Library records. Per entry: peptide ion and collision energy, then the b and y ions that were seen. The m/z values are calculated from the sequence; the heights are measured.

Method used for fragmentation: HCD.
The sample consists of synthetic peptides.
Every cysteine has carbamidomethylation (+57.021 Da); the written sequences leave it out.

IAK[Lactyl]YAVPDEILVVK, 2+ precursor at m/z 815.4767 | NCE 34
912.540 100 [y8]
385.245 77 [b3]
147.113 60 [y1]
1082.646 37 [y10]
1245.709 31 [y11]
1011.608 26 [y9]
185.128 20 [b2]
458.334 15 [y4]
815.466 12 [b7]
246.181 9 [y2]
345.250 9 [y3]
571.418 9 [y5]
619.345 8 [b5]
700.460 7 [y6]
548.308 4 [b4]
718.413 4 [b6]

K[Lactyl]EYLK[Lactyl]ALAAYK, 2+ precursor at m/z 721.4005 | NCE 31
330.166 100 [b2]
1112.635 84 [y9]
147.113 73 [y1]
493.229 64 [b3]
636.372 59 [y6]
836.488 53 [y7]
381.213 40 [y3]
1241.678 40 [y10]
452.250 37 [y4]
310.176 37 [y2]
949.572 29 [y8]
565.334 28 [y5]
806.429 10 [b5]
606.313 10 [b4]
283.171 8 [y5^2]
877.467 7 [b6]
403.718 6 [b5^2]
1132.625 4 [b9]
475.289 2 [y8^2]

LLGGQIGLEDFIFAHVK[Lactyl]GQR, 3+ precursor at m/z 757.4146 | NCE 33
1014.548 100 [y8]
844.941 58 [y14^2]
867.480 56 [y7]
796.442 52 [y6]
560.315 34 [y4]
1127.632 32 [y9]
227.175 30 [b2]
659.383 28 [y5]
901.483 26 [y15^2]
1518.770 24 [y12]
1022.534 23 [y18^2]
1274.700 22 [y10]
1389.727 22 [y11]
1688.875 19 [y14]
360.199 18 [y3]
759.889 17 [y12^2]
637.854 14 [y10^2]
469.277 14 [b5]
816.431 13 [y13^2]
398.725 11 [y6^2]
695.367 11 [y11^2]
284.197 10 [b3]
175.119 10 [y1]
507.778 9 [y8^2]
564.320 8 [y9^2]
994.023 5 [y17^2]
1631.854 4 [y13]
434.243 4 [y7^2]
996.536 4 [b10]
341.218 4 [b4]
1079.076 3 [y19^2]
303.178 3 [y2]
582.361 3 [b6]
1143.604 2 [b11]

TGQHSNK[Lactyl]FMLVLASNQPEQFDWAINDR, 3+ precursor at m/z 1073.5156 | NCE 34
175.119 100 [y1]
1390.639 82 [y11]
1103.494 50 [b9]
774.389 44 [y6]
1036.485 38 [y8]
486.730 35 [b8^2]
963.481 34 [b17^2]
404.189 32 [y3]
588.310 30 [y5]
889.416 30 [y7]
1315.646 27 [b11]
517.273 23 [y4]
825.385 22 [b7]
552.251 21 [b9^2]

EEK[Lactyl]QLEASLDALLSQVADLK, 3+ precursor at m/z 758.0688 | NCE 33
760.420 100 [y7]
147.113 92 [y1]
873.504 76 [y8]
260.197 56 [y2]
446.261 50 [y4]
259.092 35 [b2]
375.224 34 [y3]
829.394 33 [b6]
986.588 33 [y9]
545.329 27 [y5]
900.431 26 [b7]
700.351 25 [b5]
700.351 25 [b12^2]
587.267 18 [b4]
459.209 15 [b3]

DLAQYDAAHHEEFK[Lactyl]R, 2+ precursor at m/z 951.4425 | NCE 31
917.448 100 [y6]
229.118 91 [b2]
1054.506 73 [y7]
780.389 57 [y5]
1474.671 56 [y11]
175.119 53 [y1]
737.839 52 [y11^2]
300.155 51 [b3]
1196.581 49 [y9]
1311.608 49 [y10]
837.387 41 [y13^2]
598.794 38 [y9^2]
1125.544 36 [y8]
522.303 34 [y3]
651.346 32 [y4]
985.437 27 [b9]
527.757 26 [y7^2]
428.214 20 [b4]
801.868 19 [y12^2]
375.235 16 [y2]
893.929 15 [y14^2]
1122.496 15 [b10]
591.277 14 [b5]
706.304 11 [b6]
848.378 9 [b8]
777.341 9 [b7]
656.307 8 [y10^2]
1251.539 7 [b11]
1527.650 4 [b13]
1602.729 4 [y12]
1727.766 4 [b14]
1673.767 4 [y13]
1380.582 3 [b12]
493.222 3 [b9^2]
563.275 2 [y8^2]
864.387 1 [b14^2]

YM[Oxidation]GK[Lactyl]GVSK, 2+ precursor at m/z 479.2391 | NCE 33
647.372 100 [y6]
794.408 30 [y7]
234.145 30 [y2]
390.235 25 [y4]
147.113 13 [y1]
311.106 10 [b2]
590.351 8 [y5]
333.213 4 [y3]
397.707 4 [y7^2]
368.127 2 [b3]
625.265 1 [b5]
568.244 1 [b4]
406.186 1 [b7^2]